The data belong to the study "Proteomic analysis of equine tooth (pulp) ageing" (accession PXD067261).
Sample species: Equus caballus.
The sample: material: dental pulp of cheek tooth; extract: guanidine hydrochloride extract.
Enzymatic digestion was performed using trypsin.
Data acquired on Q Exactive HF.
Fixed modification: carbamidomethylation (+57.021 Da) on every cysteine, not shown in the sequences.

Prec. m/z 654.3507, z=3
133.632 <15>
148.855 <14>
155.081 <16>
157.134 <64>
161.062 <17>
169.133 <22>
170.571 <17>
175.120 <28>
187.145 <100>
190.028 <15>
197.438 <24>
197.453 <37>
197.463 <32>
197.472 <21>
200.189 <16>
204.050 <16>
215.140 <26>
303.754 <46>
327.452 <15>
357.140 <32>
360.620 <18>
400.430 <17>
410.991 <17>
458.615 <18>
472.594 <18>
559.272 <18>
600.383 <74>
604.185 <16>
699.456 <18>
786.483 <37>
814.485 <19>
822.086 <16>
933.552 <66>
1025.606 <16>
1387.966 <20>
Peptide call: TLSAADPGSDLFSVQALLR (prob. 90%)
Theoretical neutral mass: 1960.0266 Da
Bond coverage: 7 of 18
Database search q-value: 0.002
From protein: Spectrin alpha, erythrocytic 1 (SPTA1, F6ZK25)
Position in protein: 1196-1214
Organism: Equus caballus
Fragment annotation:
m/z 175.12: y1
m/z 187.15: a2
m/z 215.14: b2
m/z 357.14: internal-DPGS
m/z 559.27: b6
m/z 600.38: y5
m/z 699.46: y6
m/z 786.48: y7
m/z 933.55: y8